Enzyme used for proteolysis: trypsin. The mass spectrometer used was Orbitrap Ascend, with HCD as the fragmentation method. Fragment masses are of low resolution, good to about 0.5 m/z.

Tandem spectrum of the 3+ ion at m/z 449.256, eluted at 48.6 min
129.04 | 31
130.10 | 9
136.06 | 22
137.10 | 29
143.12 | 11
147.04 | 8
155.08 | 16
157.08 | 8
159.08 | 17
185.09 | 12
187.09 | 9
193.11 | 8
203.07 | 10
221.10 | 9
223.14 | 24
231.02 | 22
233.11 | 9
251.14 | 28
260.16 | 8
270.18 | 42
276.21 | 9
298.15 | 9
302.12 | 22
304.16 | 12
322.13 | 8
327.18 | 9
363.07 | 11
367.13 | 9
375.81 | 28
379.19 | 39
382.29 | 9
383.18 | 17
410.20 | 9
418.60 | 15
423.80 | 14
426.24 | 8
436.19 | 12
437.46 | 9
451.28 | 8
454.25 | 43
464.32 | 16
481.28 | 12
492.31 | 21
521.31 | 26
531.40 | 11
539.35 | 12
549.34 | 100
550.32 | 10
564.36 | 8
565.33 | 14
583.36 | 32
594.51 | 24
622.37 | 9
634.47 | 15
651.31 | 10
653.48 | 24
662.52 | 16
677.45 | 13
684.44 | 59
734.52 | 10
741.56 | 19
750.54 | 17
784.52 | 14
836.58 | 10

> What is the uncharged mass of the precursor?
Applying (m/z − 1.00728) × 3 yields 1344.746 Da.

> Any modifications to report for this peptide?
Yes, report a heavy SILAC label on K13.

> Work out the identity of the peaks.
y1 +K[Label:13C(6)15N(2)] 155.08
y2 +D 270.18
y3 +I 383.18
y4 +A 454.25
y5 +E 583.36
y6 +T 684.44
b2 +HL 251.14
b3 +A 322.13
b4 +G 379.19
b5 +L 492.31
b6 +G 549.34
b8 2+ +LT 382.29
y1-H2O 137.10
y5-H2O 565.33
b2-H2O 233.11
b3-H2O 304.16
a2 223.14
a5 464.32
b6 iso1 550.32

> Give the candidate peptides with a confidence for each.
HLAGLGLTEAIDK[Label:13C(6)15N(2)]
Est. probability: 99%

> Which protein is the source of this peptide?
Serpin H1 (SERPINH1, P50454), residues 320 to 332.